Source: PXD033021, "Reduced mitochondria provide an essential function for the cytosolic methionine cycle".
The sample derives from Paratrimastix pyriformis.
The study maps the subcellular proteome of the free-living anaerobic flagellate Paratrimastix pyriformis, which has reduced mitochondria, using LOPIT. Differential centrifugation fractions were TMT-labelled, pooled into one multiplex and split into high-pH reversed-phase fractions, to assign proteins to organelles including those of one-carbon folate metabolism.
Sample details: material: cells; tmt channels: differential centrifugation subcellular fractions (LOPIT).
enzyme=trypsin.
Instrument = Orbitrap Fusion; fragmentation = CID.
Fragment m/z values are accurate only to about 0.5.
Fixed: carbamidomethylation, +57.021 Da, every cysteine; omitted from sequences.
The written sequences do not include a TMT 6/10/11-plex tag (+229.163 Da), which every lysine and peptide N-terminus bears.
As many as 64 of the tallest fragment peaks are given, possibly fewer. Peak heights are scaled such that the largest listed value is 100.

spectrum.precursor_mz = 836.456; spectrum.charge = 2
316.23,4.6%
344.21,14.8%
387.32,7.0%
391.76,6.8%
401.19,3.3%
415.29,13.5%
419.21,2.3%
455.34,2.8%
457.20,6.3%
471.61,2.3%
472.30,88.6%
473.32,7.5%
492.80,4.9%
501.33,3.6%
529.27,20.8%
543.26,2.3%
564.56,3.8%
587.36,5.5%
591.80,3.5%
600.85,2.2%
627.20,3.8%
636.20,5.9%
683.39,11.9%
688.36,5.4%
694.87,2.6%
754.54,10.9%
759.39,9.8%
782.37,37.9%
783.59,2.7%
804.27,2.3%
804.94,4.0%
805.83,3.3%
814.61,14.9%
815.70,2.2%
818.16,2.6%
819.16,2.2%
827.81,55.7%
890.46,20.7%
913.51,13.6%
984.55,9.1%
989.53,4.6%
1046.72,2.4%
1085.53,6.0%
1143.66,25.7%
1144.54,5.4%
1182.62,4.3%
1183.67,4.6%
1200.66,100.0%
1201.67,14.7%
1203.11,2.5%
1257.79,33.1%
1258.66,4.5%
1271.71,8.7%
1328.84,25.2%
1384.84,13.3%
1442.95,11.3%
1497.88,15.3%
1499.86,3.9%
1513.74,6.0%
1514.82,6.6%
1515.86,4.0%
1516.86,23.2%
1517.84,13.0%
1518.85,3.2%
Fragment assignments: 316.23 (a1), 344.21 (b1), 387.32 (a2), 401.19 (y3), 415.29 (b2), 472.30 (b3 or y4), 501.33 (a4), 529.27 (b4), 587.36 (y5), 600.85 (y12 2+), 683.39 (b6), 688.36 (y6), 754.54 (a7), 759.39 (y7), 782.37 (b7), 827.81 (p-H2O 2+), 890.46 (y8), 913.51 (b8), 984.55 (b9), 989.53 (y9), 1046.72 (y10), 1085.53 (b10), 1143.66 (y11), 1144.54 (y11 13C), 1200.66 (y12), 1201.67 (y12 13C), 1257.79 (y13), 1258.66 (y13 13C), 1271.71 (b12), 1328.84 (y14), 1384.84 (b13), 1497.88 (b14)
First choice: NAGGPGVMATDALIR
Estimated probability: 0.99
Calculated mass: 1670.8977 Da
Share of listed intensity explained: 78%
Backbone bonds with an ion: 13 of 14
Protein match: Acetyl-CoA synthetase (PAPYR_6378, A0ABQ8UIG0)
Position in protein: 309-323
Organism: Paratrimastix pyriformis
Neutral mass: 1670.897 Da
Order not shown by the fragments: D11-A12